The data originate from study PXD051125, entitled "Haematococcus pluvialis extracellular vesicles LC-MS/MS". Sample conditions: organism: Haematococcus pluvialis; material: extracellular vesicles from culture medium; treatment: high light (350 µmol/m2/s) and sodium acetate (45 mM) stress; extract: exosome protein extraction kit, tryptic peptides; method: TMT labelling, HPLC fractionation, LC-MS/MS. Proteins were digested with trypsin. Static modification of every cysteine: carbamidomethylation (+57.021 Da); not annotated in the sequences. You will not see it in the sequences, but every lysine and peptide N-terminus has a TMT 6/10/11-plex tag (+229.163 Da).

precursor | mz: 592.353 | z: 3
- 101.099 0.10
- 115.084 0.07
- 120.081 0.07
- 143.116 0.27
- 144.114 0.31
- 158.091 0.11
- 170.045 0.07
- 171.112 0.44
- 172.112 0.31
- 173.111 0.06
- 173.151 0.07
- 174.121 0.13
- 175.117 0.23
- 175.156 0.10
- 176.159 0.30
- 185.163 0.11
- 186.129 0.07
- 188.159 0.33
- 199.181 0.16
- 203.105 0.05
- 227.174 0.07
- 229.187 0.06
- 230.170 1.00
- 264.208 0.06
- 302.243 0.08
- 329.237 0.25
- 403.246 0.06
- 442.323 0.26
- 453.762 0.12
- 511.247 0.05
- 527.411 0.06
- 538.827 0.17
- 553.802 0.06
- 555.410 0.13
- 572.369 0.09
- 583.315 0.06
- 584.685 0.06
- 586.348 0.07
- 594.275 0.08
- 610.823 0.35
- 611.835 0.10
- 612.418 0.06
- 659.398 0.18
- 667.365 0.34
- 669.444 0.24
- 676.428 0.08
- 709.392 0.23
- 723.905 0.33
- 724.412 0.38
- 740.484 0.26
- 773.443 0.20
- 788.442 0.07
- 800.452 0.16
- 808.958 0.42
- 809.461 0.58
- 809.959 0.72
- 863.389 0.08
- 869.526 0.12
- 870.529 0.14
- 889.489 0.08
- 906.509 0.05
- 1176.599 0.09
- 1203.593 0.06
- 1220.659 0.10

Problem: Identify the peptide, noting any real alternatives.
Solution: VLIGGAETESGRK
Assignment confidence: 99%

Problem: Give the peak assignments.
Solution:
m/z 230.17: cleaved tag
m/z 329.24: b1
m/z 442.32: b2
m/z 453.76: y6^2
m/z 527.41: a3
m/z 553.80: y8^2
m/z 555.41: b3
m/z 572.37: y3-NH3
m/z 586.35: precursor-H2O^3
m/z 610.82: y10^2
m/z 659.40: y4-NH3
m/z 667.37: y11^2
m/z 669.44: b5
m/z 676.43: y4
m/z 723.91: y12^2
m/z 724.41: y12^2 M+1
m/z 740.48: b6
m/z 788.44: y5-NH3
m/z 869.53: b7
m/z 889.49: y6-NH3
m/z 906.51: y6

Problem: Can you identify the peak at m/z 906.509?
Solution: It is y6 at m/z 906.509: the last 6 residues (TESGRK), charge 1+.